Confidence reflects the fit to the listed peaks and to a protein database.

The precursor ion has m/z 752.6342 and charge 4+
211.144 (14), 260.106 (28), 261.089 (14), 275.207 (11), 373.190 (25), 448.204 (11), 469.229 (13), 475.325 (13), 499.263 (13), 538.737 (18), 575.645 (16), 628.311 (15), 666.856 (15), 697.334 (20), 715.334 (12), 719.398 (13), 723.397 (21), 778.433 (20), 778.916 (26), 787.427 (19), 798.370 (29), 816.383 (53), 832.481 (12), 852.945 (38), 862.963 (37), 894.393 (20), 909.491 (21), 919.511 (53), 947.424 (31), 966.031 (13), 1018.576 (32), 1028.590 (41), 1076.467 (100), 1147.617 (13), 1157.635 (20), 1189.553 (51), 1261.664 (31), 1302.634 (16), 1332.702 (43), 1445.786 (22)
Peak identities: y_2 +KK = 275.207; y_4 +SI = 475.325; y_6 +ED = 719.398; y_7 +L = 832.481; y_8 +S = 919.511; y_9 +V = 1018.576; y_10 +E = 1147.617; y_11 +N = 1261.664; y_12 +A = 1332.702; y_12++ = 666.856; y_13 +L = 1445.786; y_13++ = 723.397; y_14++ +Q = 787.427; y_15++ +M = 852.945; y_16++ +L = 909.491; y_17++ +L = 966.031; b_4 = 499.263; b_5 +E = 628.311; b_6 +S = 715.334; b_7 +T = 816.383; b_8 +M = 947.424; b_9 +E = 1076.467; b_9++ = 538.737; b_10 +L = 1189.553; b_11 +L = 1302.634; y_14-NH3++ = 778.916; b_6-H2O = 697.334; b_7-H2O = 798.370; int MQ = 260.106; int ME = 261.089; int LMQ = 373.190
First choice: NRIDESTMELLMQLANEVSLEDSIKK isolated at M+1
Confidence: strong, 90%
Molecular formula: C126H216N34O46S2; Calculated monoisotopic mass: 3005.5049 Da; Bonds covered: 19 of 25; Neutral mass: 3006.508 Da (M+1 peak)

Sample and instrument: The analysed material came from Maribacter sp. MAR_2009_72. Digestion enzyme: trypsin. Precursors were fragmented using HCD; instrument: Q Exactive HF.